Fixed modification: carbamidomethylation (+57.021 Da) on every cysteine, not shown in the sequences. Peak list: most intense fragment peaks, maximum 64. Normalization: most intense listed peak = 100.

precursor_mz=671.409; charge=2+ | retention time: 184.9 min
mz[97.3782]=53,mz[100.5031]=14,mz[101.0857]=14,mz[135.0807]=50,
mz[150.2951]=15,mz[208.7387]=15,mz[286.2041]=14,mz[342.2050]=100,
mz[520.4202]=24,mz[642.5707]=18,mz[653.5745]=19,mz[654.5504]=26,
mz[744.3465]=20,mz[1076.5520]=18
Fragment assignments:
b3	342.21
Peptide: VIELGRTIRER
Match confidence: low, 60%
Also possible: nothing close
Neutral mass: 1340.803 Da

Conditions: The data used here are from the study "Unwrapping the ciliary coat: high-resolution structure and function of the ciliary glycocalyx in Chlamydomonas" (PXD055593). Sampled organism(s): Chlamydomonas reinhardtii. Experimental condition: strain: M32; genotype: wild type; material: isolated cilia. Enzyme: trypsin. Measured on Q Exactive HF (HCD).